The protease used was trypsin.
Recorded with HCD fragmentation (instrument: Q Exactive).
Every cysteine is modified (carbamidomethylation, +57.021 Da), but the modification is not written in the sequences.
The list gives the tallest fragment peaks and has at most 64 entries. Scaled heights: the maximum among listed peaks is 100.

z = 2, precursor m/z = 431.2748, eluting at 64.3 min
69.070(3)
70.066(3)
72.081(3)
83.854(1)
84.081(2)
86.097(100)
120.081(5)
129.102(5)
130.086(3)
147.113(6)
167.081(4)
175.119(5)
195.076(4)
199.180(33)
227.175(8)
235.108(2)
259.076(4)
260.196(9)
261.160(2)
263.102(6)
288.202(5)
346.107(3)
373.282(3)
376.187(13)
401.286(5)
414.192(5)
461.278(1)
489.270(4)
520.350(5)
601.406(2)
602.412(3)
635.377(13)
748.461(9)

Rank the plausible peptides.
1. ILDFLLK	near certain

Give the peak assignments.
* 86.097 = L/I immonium
* 199.180 = a2
* 635.377 = y5
* 376.187 = internal-LDF
* 748.461 = y6
* 260.196 = y2
* 227.175 = b2
* 263.102 = internal-DF
* 147.113 = y1
* 120.081 = F immonium
* 520.350 = y4
* 129.102 = y1-H2O
* 489.270 = b4
* 130.086 = y1-NH3
* 373.282 = y3
* 84.081 = K-NH3 immonium
* 235.108 = internal-DF-CO
* 261.160 = internal-FL
* 461.278 = a4

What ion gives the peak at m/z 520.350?
m/z 520.350, ion y4, the last 4 residues (FLLK), charge 1+.

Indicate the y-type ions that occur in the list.
y1, y2, y3, y4, y5 and y6.